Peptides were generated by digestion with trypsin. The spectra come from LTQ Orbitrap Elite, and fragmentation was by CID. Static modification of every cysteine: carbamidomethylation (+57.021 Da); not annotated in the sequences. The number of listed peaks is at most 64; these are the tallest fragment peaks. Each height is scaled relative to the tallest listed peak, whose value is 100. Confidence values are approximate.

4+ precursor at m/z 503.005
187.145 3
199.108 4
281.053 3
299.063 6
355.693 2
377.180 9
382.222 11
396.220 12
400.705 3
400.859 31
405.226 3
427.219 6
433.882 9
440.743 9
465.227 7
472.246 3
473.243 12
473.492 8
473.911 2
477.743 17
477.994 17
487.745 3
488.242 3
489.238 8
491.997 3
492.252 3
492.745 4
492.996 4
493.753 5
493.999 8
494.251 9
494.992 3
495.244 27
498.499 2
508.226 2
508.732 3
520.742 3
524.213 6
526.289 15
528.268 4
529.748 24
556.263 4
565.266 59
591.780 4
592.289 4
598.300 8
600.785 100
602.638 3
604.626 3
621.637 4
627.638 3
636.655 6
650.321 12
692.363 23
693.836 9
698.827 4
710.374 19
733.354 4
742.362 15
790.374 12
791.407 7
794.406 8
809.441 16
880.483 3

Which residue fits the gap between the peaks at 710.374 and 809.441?
Subtraction gives 99.067, which matches the residue mass of valine (V) (99.068).

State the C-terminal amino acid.
Lysine, K.

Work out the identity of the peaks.
ion	m/z
y7^2	400.705
y8^2	465.227
y9^2	529.748
y10^2	565.266
y10^3	377.180
y11^2	600.785
y11^3	400.859
y12^2	650.321
y12^3	433.882
y13^2	693.836
y14^2	742.362
y14^3	495.244
y15^3	528.268
y18^3	636.655
y18^4	477.743
b2	199.108
b4	427.219
b5	526.289
b7	710.374
b8	809.441
b9	880.483
b18^3	621.637
y9-H2O^2	520.742
y10-H2O^2	556.263
y11-H2O^2	591.780
y14-H2O^2	733.354
b7-H2O	692.363
precursor-H2O^4	498.499
y18^4 isotope	477.994

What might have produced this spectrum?
TPEVVPSVAAEESHRGSEK
Probability: 99%